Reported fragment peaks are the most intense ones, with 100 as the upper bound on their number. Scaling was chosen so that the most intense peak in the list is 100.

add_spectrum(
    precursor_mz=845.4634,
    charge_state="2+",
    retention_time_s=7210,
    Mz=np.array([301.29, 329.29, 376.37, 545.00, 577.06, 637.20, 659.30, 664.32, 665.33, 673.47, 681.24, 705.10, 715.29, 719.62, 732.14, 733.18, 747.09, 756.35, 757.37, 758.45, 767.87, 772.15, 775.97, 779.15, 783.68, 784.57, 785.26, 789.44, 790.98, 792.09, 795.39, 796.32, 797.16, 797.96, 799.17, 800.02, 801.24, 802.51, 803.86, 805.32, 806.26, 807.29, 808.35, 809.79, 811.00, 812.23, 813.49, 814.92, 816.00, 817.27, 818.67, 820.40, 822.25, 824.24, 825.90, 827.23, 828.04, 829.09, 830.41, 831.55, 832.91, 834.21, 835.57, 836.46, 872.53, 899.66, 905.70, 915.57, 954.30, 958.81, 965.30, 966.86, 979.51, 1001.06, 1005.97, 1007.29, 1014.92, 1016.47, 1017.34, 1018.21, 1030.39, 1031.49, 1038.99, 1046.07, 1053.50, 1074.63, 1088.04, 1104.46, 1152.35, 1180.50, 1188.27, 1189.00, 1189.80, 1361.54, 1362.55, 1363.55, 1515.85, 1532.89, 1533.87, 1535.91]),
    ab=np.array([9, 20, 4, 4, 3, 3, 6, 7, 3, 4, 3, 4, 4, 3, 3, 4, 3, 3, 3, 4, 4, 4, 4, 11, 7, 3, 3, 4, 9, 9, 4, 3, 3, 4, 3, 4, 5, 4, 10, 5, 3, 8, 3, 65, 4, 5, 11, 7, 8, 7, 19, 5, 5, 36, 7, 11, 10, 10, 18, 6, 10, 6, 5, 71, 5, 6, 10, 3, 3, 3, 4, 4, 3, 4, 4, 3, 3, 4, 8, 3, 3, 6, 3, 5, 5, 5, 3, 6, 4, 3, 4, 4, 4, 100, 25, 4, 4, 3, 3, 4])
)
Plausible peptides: {"(+229.16)-VPC(+57.02)SPLAVVAYER": "99%"}
Modifications: a TMT 6/10/11-plex tag on the N-terminus and carbamidomethylation on C3
Share of listed intensity explained: 33%
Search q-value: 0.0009
Protein: Protein GREB1 (GREB1, Q4ZG55)
Order taken from the database: P2-C3, P5-L6, V9-E12
Peak assignments:
301.29 a1
329.29 b1
637.20 y5
807.29 y7
808.35 y7 isotope
836.46 parent-H2O²⁺
954.30 b7
1017.34 y9
1018.21 y9 isotope
1053.50 b8
1104.46 y10
1361.54 y12
1362.55 y12 isotope
1515.85 b12

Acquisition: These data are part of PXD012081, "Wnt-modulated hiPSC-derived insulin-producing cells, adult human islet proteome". Sample organism: Homo sapiens. Conditions of this sample: run type: fraction series; material: hiPSC-derived pancreatic endocrine cells and adult pancreatic islets (mixed in TMT pool); extract: basic pH reversed-phase peptide fraction. The protease used was trypsin. Measured on Orbitrap Fusion (CID). Fragment tolerance: 0.5 m/z.